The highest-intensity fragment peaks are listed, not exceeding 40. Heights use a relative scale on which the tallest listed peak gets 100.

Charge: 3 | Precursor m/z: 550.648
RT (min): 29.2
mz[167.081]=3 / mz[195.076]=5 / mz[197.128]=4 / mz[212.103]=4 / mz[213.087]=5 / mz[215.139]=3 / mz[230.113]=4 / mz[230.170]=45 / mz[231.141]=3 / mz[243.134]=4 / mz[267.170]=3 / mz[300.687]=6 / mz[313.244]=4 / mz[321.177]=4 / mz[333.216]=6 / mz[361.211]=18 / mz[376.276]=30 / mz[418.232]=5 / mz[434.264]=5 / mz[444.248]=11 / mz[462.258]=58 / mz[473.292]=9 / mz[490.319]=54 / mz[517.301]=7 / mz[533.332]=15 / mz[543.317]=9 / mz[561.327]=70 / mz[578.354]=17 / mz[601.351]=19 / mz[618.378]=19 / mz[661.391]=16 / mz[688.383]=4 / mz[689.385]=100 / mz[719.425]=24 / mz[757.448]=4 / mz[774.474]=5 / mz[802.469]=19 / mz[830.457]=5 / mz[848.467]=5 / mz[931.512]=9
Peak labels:
212.10: int TQ-H2O
215.14: int LE-CO
230.11: int TQ
230.17: cleaved tag
243.13: int LE
333.22: a1
361.21: b1
376.28: y1
434.26: a2
444.25: b2-H2O
462.26: b2
473.29: y2-NH3
490.32: y2
533.33: a3
543.32: b3-H2O
561.33: b3
601.35: y3-NH3
618.38: y3
661.39: a4
689.39: b4
719.43: y4
774.47: a5
802.47: b5
830.46: y5-H2O
848.47: y5
931.51: b6
Proposed peptide: [+229.1629]-MTVQLETQNK[+229.1629] - 0.99
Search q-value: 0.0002
Protein: Biliverdin reductase A (Blvra, P46844)
Protein's organism: Rattus norvegicus
Precursor neutral mass: 1648.922 Da
Order not fixed by the main ion series: none

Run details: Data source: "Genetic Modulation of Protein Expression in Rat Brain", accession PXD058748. Organism(s): Rattus norvegicus. Proteolytic enzyme: trypsin. Instrument: Orbitrap Fusion (fragmentation by HCD).